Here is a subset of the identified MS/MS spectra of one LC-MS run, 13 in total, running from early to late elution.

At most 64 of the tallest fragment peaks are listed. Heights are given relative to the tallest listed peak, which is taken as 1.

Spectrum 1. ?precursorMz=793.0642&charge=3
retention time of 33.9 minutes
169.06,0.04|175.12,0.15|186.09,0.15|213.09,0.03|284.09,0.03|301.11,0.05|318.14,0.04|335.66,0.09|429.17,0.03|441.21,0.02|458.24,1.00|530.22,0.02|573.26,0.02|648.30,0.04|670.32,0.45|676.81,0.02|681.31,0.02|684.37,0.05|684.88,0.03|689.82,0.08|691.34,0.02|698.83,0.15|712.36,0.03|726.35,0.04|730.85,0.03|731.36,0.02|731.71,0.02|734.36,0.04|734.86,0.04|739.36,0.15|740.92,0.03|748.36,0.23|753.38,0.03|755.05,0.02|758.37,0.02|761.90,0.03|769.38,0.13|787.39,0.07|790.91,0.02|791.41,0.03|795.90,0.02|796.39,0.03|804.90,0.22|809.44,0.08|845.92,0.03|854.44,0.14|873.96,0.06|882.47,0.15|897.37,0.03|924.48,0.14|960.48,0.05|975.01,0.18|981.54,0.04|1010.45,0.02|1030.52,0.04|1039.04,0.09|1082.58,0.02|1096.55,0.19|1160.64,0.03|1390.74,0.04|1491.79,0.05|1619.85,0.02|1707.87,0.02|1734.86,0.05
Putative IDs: {"NADQTTEHLRETVIVPDPADR": "99%"}
Mods: none; Explained intensity: 87%; Order not fixed by the main ion series: R10-E11, P18-D20
Peak identities: 169.06 b2-NH3 | 175.12 y1 | 186.09 b2 | 213.09 PD internal | 284.09 b3-NH3 | 301.11 b3 | 335.66 y6 2+ | 429.17 b4 | 441.21 y4-NH3 | 458.24 y4 | 530.22 b5 | 573.26 y5 | 648.30 b11 2+ | 670.32 y6 | 684.37 y12 2+ | 689.82 b12-H2O 2+ | 698.83 b12 2+ | 739.36 b13-H2O 2+ | 740.92 y13 2+ | 748.36 b13 2+ | 755.05 y20 3+ | 769.38 y7 | 787.39 parent-NH3 3+ | 795.90 b14-H2O 2+ | 796.39 b14-NH3 2+ | 804.90 b14 2+ | 809.44 y14 2+ | 845.92 b15-NH3 2+ | 854.44 b15 2+ | 873.96 y15 2+ | 882.47 y8 | 897.37 b8 | 924.48 y16 2+ | 960.48 b17 2+ | 975.01 y17 2+ | 981.54 y9 | 1010.45 b9 | 1030.52 y18-NH3 2+ | 1039.04 y18 2+ | 1082.58 y10 | 1096.55 y19 2+ | 1707.87 b15

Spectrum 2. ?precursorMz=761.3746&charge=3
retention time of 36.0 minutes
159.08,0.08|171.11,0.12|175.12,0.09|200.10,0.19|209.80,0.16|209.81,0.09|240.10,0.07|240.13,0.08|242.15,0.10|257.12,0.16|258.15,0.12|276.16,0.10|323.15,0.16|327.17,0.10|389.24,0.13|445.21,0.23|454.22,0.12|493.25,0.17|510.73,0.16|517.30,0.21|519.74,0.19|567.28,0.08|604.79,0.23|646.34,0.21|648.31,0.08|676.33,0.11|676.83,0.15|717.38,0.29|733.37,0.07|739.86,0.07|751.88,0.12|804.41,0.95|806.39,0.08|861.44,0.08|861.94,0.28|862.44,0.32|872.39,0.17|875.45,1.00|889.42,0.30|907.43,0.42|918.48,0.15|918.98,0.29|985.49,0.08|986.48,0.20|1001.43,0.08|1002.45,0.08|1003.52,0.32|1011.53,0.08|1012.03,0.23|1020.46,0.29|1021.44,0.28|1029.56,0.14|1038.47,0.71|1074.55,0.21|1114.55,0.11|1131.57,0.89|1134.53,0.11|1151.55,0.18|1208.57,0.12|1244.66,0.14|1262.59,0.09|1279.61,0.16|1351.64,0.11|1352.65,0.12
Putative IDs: {"QGHPLDTGTMIGAQASAEQLEK": "99%"}
Mods: none; Explained intensity: 75%; Order not fixed by the main ion series: Q1-H3, P4-D6, T7-G8, E21-K22
Peak identities: 159.08 TG internal | 171.11 IG internal | 200.10 AQ internal | 242.15 QL internal | 257.12 GAQ internal | 258.15 y2-H2O | 276.16 y2 | 323.15 b3 | 389.24 y3 | 445.21 b9-H2O 2+ | 454.22 b9 2+ | 493.25 y9-H2O 2+ | 510.73 b10-H2O 2+ | 517.30 y4 | 519.74 b10 2+ | 567.28 b11-H2O 2+ | 604.79 b12 2+ | 646.34 y5 | 648.31 b6 | 717.38 y6 | 739.86 b15 2+ | 804.41 y7 | 806.39 b8 | 875.45 y8 | 889.42 b9-H2O | 907.43 b9 | 985.49 y9-H2O | 986.48 y9-NH3 | 1003.52 y9 | 1020.46 b10-H2O | 1021.44 b10-NH3 | 1038.47 b10 | 1074.55 y10 | 1114.55 y11-NH3 | 1131.57 y11 | 1134.53 b11-NH3 | 1151.55 b11 | 1208.57 b12 | 1244.66 y12 | 1262.59 b13-NH3 | 1279.61 b13

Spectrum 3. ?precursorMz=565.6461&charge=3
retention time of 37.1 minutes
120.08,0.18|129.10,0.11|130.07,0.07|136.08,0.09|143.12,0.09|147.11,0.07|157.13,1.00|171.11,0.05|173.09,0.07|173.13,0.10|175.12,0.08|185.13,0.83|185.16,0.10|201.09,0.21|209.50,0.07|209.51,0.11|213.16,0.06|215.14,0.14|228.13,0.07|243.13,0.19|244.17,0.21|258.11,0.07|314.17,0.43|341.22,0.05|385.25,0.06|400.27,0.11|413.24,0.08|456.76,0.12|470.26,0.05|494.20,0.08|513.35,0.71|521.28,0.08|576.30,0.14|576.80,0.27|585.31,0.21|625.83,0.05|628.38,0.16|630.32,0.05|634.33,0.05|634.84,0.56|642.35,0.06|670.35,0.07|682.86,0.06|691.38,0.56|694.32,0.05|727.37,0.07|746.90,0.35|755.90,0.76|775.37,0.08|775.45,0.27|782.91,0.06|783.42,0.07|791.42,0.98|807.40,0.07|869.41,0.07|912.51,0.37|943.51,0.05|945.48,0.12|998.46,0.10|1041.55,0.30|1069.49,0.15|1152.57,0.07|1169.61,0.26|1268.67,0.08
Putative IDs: {"IAELVQEHFDLRPK": "99%"}
Mods: none; Explained intensity: 85%; Order not fixed by the main ion series: none
Peak identities: 120.08 F immonium | 129.10 y1-H2O | 147.11 y1 | 157.13 a2 | 173.09 AE-CO internal | 185.13 b2 | 185.16 LV-CO internal | 201.09 AE internal | 213.16 LV internal | 215.14 EL-CO internal | 228.13 VQ internal | 243.13 EL internal | 244.17 y2 | 258.11 QE internal | 314.17 b3 | 341.22 LVQ internal | 400.27 y3 | 413.24 AELV internal | 456.76 y7 2+ | 470.26 ELVQ internal | 513.35 y4 | 521.28 y8 2+ | 576.30 y9-H2O 2+ | 576.80 y9-NH3 2+ | 585.31 y9 2+ | 625.83 y10-H2O 2+ | 628.38 y5 | 634.84 y10 2+ | 682.86 y11-NH3 2+ | 691.38 y11 2+ | 746.90 y12-H2O 2+ | 755.90 y12 2+ | 775.45 y6 | 782.91 y13-NH3 2+ | 783.42 b7 | 791.42 y13 2+ | 912.51 y7 | 1041.55 y8 | 1152.57 y9-NH3 | 1169.61 y9 | 1268.67 y10

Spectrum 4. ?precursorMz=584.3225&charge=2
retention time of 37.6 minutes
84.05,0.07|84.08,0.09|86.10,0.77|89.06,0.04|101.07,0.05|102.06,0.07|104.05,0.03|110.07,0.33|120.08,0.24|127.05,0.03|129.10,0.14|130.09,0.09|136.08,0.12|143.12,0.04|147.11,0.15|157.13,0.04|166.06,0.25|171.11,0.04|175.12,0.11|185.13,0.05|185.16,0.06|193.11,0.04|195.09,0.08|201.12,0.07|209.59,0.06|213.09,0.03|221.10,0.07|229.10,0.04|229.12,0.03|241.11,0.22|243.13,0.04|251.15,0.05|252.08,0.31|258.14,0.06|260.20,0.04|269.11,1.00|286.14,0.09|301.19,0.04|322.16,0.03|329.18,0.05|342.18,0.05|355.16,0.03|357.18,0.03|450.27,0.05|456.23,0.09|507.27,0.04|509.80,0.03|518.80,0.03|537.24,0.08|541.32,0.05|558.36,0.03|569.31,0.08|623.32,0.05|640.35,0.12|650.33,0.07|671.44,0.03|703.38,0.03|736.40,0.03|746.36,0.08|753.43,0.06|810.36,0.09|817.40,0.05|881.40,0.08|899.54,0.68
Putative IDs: {"MHPMLNIAIK": "99%"}
Mods: none; Explained intensity: 58%; Order not fixed by the main ion series: P3-M4, N6-A8
Peak identities: 84.08 K-NH3 immonium | 86.10 L/I immonium | 104.05 M immonium | 110.07 H immonium | 129.10 y1-H2O | 130.09 y1-NH3 | 147.11 y1 | 157.13 IA-CO internal | 185.13 IA internal | 229.10 PM internal | 241.11 a2 | 260.20 y2 | 269.11 b2 | 342.18 PML internal | 450.27 y8 2+ | 456.23 PMLN internal | 518.80 y9 2+ | 558.36 y5 | 569.31 PMLNI internal | 640.35 PMLNIA internal | 671.44 y6 | 899.54 y8

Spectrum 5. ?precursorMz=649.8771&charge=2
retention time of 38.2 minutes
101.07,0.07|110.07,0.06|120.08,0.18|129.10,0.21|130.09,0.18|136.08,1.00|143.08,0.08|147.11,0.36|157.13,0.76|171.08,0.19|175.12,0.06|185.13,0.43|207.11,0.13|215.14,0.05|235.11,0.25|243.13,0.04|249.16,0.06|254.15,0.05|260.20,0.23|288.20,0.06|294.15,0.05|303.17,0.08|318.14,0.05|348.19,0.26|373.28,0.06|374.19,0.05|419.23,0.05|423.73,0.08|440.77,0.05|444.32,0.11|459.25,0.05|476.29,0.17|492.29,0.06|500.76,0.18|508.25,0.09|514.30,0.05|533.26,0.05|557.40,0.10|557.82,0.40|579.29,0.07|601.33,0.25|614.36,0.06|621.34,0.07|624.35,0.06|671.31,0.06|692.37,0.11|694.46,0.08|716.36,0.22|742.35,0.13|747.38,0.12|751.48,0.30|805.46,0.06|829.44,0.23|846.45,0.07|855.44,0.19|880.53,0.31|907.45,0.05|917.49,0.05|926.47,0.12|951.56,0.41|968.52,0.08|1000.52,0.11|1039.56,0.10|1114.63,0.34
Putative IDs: {"ALYAEGHLAILK": "99%"}
Mods: none; Explained intensity: 68%; Order not fixed by the main ion series: none
Peak identities: 110.07 H immonium | 129.10 y1-H2O | 130.09 y1-NH3 | 136.08 Y immonium | 147.11 y1 | 157.13 a2 | 185.13 b2 | 207.11 YA-CO internal | 235.11 YA internal | 260.20 y2 | 348.19 b3 | 373.28 y3 | 419.23 b4 | 440.77 y8 2+ | 444.32 y4 | 476.29 y9 2+ | 557.40 y5 | 557.82 y10 2+ | 614.36 y11 2+ | 694.46 y6 | 742.35 b7 | 751.48 y7 | 855.44 b8 | 880.53 y8 | 926.47 b9 | 951.56 y9 | 1039.56 b10 | 1114.63 y10

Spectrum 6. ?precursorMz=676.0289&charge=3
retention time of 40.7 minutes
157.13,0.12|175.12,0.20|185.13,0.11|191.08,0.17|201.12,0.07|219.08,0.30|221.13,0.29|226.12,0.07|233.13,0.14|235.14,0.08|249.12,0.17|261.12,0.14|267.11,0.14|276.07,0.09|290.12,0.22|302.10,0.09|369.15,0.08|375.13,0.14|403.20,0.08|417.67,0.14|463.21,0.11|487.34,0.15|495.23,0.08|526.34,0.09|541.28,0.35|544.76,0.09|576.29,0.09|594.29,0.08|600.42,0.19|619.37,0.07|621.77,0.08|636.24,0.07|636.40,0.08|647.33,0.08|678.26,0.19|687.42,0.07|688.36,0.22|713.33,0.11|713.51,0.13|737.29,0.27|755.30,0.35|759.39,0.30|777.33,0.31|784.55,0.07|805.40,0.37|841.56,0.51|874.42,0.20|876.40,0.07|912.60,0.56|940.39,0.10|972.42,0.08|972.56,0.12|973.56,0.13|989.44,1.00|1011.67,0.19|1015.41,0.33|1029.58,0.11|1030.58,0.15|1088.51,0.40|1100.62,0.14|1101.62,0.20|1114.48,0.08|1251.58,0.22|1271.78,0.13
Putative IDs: {"HEAGDGSTPYVAGALLAIRK": "90%"}
Mods: none; Explained intensity: 31%; Order not fixed by the main ion series: H1-E2, A3-T8, P9-Y10, A17-K20
Peak identities: 267.11 b2 | 369.15 b8-H2O 2+ | 417.67 b9-H2O 2+ | 487.34 y4 | 600.42 y5 | 621.77 b13 2+ | 636.24 b7-H2O | 636.40 y12 2+ | 713.51 y6 | 737.29 b8-H2O | 755.30 b8 | 784.55 y7 | 841.56 y8 | 912.60 y9 | 1011.67 y10 | 1015.41 b10 | 1114.48 b11 | 1271.78 y12
Further peaks fit a co-eluting peptide: M(ox)AALC(cam)DVYVNDAFGTAHR [z=3] - 175.12 y1 | 219.08 b2 | 290.12 b3 | 403.20 b4 | 541.28 y5 | 678.26 b6 | 688.36 y6 | 759.39 y7 | 777.33 b7 | 874.42 y8 | 940.39 b8

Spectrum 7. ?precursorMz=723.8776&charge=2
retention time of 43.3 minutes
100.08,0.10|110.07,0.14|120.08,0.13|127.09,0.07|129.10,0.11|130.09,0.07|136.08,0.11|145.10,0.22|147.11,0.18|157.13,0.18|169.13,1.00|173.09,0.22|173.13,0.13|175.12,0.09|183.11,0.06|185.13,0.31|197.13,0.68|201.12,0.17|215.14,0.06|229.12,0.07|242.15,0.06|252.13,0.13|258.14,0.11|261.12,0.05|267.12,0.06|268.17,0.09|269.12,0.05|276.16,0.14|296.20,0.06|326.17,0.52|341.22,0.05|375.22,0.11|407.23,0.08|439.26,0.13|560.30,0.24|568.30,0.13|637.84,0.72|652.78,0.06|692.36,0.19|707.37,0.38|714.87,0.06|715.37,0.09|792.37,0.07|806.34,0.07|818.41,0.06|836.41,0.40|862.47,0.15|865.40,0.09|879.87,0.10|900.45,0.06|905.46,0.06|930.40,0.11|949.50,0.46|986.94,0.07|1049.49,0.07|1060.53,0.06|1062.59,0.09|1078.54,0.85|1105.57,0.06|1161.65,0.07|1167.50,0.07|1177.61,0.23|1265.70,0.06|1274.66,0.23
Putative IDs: {"ATPVELEFGQVEK": "99%"}
Mods: none; Explained intensity: 72%; Order not fixed by the main ion series: A1-T2, G9-Q10
Peak identities: 120.08 F immonium | 129.10 y1-H2O | 130.09 y1-NH3 | 145.10 a2 | 147.11 y1 | 169.13 PV-CO internal | 173.09 b2 | 197.13 PV internal | 201.12 VE-CO internal | 229.12 VE internal | 242.15 a3 | 252.13 b3-H2O | 258.14 y2-H2O | 276.16 y2 | 326.17 PVE internal | 375.22 y3 | 439.26 PVEL internal | 560.30 y5 | 568.30 PVELE internal | 637.84 y11 2+ | 707.37 y6 | 714.87 parent-H2O 2+ | 715.37 parent-NH3 2+ | 818.41 y7-H2O | 836.41 y7 | 949.50 y8 | 1060.53 y9-H2O | 1078.54 y9 | 1177.61 y10 | 1274.66 y11

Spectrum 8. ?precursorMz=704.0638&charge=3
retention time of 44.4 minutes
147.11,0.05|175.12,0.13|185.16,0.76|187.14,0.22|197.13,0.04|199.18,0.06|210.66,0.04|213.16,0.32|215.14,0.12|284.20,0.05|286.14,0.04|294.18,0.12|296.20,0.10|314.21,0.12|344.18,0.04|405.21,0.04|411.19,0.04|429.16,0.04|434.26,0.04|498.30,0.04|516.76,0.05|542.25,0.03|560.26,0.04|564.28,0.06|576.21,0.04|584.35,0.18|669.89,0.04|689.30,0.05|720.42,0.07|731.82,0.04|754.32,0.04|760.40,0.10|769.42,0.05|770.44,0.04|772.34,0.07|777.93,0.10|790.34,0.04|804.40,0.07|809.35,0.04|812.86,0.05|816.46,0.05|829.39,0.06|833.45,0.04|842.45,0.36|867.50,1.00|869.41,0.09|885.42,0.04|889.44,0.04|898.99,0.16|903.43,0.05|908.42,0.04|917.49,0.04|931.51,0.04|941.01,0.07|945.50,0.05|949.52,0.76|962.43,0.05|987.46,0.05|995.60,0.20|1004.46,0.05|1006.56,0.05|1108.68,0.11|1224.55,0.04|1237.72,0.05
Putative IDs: {"VITIEDTTELKPSVPNVVR": "99%"}
Mods: none; Explained intensity: 72%; Order not fixed by the main ion series: V1-I2, S13-V14, P15-V18
Peak identities: 175.12 y1 | 185.16 a2 | 187.14 IT-CO internal | 197.13 VP internal | 213.16 b2 | 215.14 IT internal | 296.20 b3-H2O | 314.21 b3 | 344.18 TIE internal | 434.26 y8 2+ | 498.30 y9 2+ | 584.35 y5 | 669.89 y12 2+ | 720.42 y13 2+ | 770.44 y7 | 777.93 y14 2+ | 833.45 y15-H2O 2+ | 842.45 y15 2+ | 867.50 y8 | 898.99 y16 2+ | 941.01 y17-NH3 2+ | 949.52 y17 2+ | 995.60 y9 | 1108.68 y10 | 1237.72 y11

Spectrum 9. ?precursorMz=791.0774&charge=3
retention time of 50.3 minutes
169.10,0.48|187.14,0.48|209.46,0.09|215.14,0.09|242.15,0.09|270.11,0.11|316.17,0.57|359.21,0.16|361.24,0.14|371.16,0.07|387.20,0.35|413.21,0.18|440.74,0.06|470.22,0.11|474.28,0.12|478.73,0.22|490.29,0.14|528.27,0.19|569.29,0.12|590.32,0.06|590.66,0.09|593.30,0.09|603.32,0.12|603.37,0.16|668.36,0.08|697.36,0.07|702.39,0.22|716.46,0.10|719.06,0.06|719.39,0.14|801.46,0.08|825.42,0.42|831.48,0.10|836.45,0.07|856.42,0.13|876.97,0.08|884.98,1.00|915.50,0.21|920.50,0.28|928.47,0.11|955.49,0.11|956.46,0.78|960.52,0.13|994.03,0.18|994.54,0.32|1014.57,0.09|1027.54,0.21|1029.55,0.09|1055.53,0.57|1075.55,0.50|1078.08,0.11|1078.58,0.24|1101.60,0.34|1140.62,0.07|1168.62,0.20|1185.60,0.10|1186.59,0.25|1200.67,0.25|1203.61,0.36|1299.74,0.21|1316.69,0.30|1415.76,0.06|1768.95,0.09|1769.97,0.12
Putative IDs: {"LGRPSGEGAMVLQDEDILETIK": "99%"}
Mods: none; Explained intensity: 43%; Order not fixed by the main ion series: L1-E7, G8-A9, T20-K22
Peak identities: 361.24 y3 | 371.16 PSGE internal | 413.21 b9 2+ | 470.22 b10-NH3 2+ | 478.73 b10 2+ | 490.29 y4 | 528.27 b11 2+ | 593.30 y10-H2O 2+ | 603.37 y5 | 697.36 b7 | 716.46 y6 | 825.42 b9 | 831.48 y7 | 928.47 a10 | 956.46 b10 | 960.52 y8 | 1027.54 a11 | 1055.53 b11 | 1075.55 y9 | 1140.62 a12 | 1168.62 b12 | 1185.60 y10-H2O | 1186.59 y10-NH3 | 1203.61 y10 | 1316.69 y11 | 1415.76 y12
Further peaks fit a co-eluting peptide: TIPAFAPGDTVVVSVNVVEGNRK [z=3] - 215.14 b2 | 474.28 y4 | 603.32 y5 | 702.39 y6 | 801.46 y7 | 915.50 y8 | 1014.57 y9 | 1101.60 y10 | 1200.67 y11 | 1299.74 y12 | 1768.95 y17

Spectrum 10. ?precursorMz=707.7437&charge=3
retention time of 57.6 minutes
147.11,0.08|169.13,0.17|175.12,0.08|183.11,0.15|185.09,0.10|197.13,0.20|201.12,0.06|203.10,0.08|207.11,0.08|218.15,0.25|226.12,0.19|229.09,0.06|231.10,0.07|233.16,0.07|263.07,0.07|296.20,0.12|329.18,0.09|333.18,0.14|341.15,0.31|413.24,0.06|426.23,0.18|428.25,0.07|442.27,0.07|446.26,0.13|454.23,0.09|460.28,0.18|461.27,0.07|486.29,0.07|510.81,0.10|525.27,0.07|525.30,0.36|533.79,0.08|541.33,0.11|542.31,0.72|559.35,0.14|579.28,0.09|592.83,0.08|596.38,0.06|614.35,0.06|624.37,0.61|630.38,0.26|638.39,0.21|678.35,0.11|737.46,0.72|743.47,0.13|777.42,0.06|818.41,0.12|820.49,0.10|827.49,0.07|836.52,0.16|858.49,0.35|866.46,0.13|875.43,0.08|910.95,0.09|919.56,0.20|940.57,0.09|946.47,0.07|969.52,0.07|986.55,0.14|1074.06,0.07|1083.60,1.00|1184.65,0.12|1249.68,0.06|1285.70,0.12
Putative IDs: {"VPVTGAVIVTTPQDIALLDAK": "99%"}
Mods: none; Explained intensity: 76%; Order not fixed by the main ion series: V1-P2, T4-A6
Peak identities: 147.11 y1 | 169.13 a2 | 185.09 TT-H2O internal | 197.13 b2 | 201.12 y2-NH3 | 203.10 TT internal | 218.15 y2 | 226.12 PQ internal | 296.20 b3 | 329.18 VTGA internal | 333.18 y3 | 341.15 PQD internal | 413.24 DIAL internal | 426.23 PVTGA internal | 428.25 y4-H2O | 446.26 y4 | 454.23 PQDI internal | 525.27 PQDIA internal | 525.30 b6 | 533.79 y10-NH3 2+ | 541.33 y5-H2O | 542.31 y10 2+ | 559.35 y5 | 592.83 y11 2+ | 596.38 a7 | 624.37 b7 | 630.38 y6 | 737.46 b8 | 743.47 y7 | 836.52 b9 | 858.49 y8 | 919.56 b10-H2O | 969.52 y9-NH3 | 986.55 y9 | 1083.60 y10 | 1184.65 y11 | 1285.70 y12

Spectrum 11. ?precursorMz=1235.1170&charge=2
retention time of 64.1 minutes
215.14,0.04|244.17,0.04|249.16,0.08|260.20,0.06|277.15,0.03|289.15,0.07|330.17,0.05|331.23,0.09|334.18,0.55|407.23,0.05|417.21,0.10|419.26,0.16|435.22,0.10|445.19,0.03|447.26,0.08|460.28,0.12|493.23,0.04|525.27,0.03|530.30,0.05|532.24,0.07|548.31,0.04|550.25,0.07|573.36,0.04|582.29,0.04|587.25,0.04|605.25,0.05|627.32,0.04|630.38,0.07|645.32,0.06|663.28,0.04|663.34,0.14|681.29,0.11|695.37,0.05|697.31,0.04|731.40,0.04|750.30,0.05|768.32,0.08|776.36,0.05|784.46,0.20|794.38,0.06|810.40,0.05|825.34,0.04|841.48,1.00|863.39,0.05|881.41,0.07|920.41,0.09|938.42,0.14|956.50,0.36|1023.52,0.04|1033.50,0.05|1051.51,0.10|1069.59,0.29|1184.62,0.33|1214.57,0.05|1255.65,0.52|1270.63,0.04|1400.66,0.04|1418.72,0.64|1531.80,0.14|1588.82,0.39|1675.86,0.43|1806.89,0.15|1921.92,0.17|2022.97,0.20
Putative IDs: {"IGYITDMSGLYADIDGPGGLEAIK": "99%"}
Mods: none; Explained intensity: 86%; Order not fixed by the main ion series: I1-Y3, P17-G18, I23-K24
Peak identities: 215.14 IT internal | 249.16 YI-CO internal | 260.20 y2 | 277.15 YI internal | 330.17 ITD internal | 331.23 y3 | 334.18 b3 | 419.26 a4 | 435.22 GYIT internal | 447.26 b4 | 460.28 y4 | 493.23 YITD internal | 525.27 PGGLEA internal | 530.30 b5-H2O | 548.31 b5 | 573.36 y5 | 630.38 y6 | 645.32 b6-H2O | 663.34 b6 | 776.36 b7-H2O | 784.46 y8 | 794.38 b7 | 841.48 y9 | 863.39 b8-H2O | 881.41 b8 | 920.41 b9-H2O | 938.42 b9 | 956.50 y10 | 1023.52 a10 | 1033.50 b10-H2O | 1051.51 b10 | 1069.59 y11 | 1184.62 y12 | 1214.57 b11 | 1255.65 y13 | 1418.72 y14 | 1531.80 y15 | 1588.82 y16 | 1675.86 y17 | 1806.89 y18 | 1921.92 y19 | 2022.97 y20

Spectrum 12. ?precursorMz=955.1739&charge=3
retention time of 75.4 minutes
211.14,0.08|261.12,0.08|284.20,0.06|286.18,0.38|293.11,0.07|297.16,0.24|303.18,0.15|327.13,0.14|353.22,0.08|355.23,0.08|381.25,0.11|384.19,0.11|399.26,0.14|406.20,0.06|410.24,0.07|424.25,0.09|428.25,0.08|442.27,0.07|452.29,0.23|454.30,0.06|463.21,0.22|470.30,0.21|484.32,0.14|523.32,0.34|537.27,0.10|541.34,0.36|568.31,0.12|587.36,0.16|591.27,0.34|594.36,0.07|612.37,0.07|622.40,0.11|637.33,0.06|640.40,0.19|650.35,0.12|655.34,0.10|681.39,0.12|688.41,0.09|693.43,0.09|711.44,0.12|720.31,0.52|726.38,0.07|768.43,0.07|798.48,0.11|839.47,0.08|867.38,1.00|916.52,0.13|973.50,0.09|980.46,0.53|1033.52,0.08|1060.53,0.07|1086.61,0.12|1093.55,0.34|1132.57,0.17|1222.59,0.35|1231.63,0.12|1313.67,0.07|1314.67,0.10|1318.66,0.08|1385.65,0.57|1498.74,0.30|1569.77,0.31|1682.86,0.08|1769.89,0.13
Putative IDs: {"SVVLAAVASPAQSLALYELLFEQC(cam)GAR": "99%"}
Mods: carbamidomethylation on C24; Explained intensity: 73%; Order not fixed by the main ion series: S1-V3, P10-Q12, G25-R27
Peak identities: 284.20 VLA internal | 286.18 b3 | 293.11 YE internal | 297.16 PAQ internal | 303.18 y3 | 355.23 VLAA internal | 381.25 b4-H2O | 384.19 SPAQ internal | 399.26 b4 | 406.20 LYE internal | 452.29 b5-H2O | 463.21 y4 | 470.30 b5 | 523.32 b6-H2O | 541.34 b6 | 568.31 PAQSLA internal | 591.27 y5 | 622.40 b7-H2O | 640.40 b7 | 693.43 b8-H2O | 711.44 b8 | 720.31 y6 | 798.48 b9 | 867.38 y7 | 980.46 y8 | 1033.52 y18 2+ | 1093.55 y9 | 1222.59 y10 | 1385.65 y11 | 1498.74 y12 | 1569.77 y13 | 1682.86 y14 | 1769.89 y15

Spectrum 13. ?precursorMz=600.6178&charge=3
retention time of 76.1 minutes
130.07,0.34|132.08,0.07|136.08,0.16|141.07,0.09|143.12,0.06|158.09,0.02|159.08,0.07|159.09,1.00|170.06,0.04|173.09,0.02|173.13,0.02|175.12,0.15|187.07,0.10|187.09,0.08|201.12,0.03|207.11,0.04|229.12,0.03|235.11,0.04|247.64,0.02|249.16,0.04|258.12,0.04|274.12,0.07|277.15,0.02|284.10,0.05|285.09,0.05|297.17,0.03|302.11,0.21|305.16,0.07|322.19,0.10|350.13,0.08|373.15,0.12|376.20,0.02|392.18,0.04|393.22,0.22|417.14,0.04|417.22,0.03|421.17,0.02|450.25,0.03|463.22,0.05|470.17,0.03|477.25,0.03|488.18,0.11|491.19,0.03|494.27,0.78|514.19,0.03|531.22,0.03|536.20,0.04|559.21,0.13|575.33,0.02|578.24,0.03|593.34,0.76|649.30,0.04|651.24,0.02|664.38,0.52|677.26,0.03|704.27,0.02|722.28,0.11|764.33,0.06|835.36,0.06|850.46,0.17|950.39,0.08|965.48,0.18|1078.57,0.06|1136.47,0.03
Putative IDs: {"ADWDAYLDWAVTAFR": "99%"}
Mods: none; Explained intensity: 85%; Order not fixed by the main ion series: A1-D2
Peak identities: 136.08 Y immonium | 158.09 y1-NH3 | 159.08 a2 | 159.09 W immonium | 173.09 TA internal | 173.13 VT-CO internal | 175.12 y1 | 187.07 b2 | 201.12 VT internal | 207.11 AY-CO internal | 229.12 LD internal | 235.11 AY internal | 247.64 y4 2+ | 249.16 YL-CO internal | 258.12 WA internal | 274.12 DW-CO internal | 277.15 YL internal | 297.17 y5 2+ | 302.11 DW internal | 305.16 y2-NH3 | 322.19 y2 | 350.13 DAY internal | 373.15 b3 | 376.20 y3-NH3 | 392.18 YLD internal | 393.22 y3 | 417.14 DWD internal | 417.22 y7-NH3 2+ | 463.22 DAYL internal | 470.17 b4-H2O | 477.25 y4-NH3 | 488.18 b4 | 494.27 y4 | 531.22 a5 | 559.21 b5 | 575.33 y5-H2O | 593.34 y5 | 664.38 y6 | 704.27 b6-H2O | 722.28 b6 | 835.36 b7 | 850.46 y7 | 950.39 b8 | 965.48 y8 | 1078.57 y9 | 1136.47 b9

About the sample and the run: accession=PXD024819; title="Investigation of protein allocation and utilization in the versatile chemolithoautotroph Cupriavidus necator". Organism(s): Cupriavidus necator H16. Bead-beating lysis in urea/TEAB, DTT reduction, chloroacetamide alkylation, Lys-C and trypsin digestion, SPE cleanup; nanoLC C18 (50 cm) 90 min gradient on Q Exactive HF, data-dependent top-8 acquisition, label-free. Experimental condition: strain: H16 (DSM 428); genome: GCA_000009285.2; material: whole cells; setting: chemostat steady state; medium: minimal medium, ammonium limitation (fructose carbon source); dilution rate: 0.25 per hour. The digesting enzyme was trypsin. Acquisition: HCD on Q Exactive HF.